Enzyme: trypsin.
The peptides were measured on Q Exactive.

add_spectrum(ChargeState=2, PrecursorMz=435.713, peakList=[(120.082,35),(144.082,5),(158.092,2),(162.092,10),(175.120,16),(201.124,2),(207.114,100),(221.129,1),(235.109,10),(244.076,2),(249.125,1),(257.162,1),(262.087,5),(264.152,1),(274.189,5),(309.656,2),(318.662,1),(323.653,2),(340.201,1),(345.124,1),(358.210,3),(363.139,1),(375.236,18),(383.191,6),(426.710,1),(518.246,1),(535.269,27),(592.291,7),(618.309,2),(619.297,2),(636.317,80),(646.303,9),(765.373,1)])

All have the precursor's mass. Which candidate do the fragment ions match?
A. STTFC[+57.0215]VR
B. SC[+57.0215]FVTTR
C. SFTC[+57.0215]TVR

Choose C, SFTC[+57.0215]TVR.

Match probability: 0.99
Identified fragments: 120.082 = imm F, 158.092 = y1-NH3, 175.120 = y1, 201.124 = internal TV, 207.114 = a2, 221.129 = internal FT-CO, 235.109 = b2, 244.076 = internal TC[+57.0215]-H2O, 249.125 = internal FT, 257.162 = y2-NH3, 262.087 = internal TC[+57.0215], 274.189 = y2, 309.656 = y5-H2O 2+, 318.662 = y5 2+, 358.210 = y3-NH3, 375.236 = y3, 383.191 = y6-H2O 2+, 426.710 = prec-H2O 2+, 518.246 = y4-NH3, 535.269 = y4, 618.309 = y5-H2O, 636.317 = y5, 765.373 = y6-H2O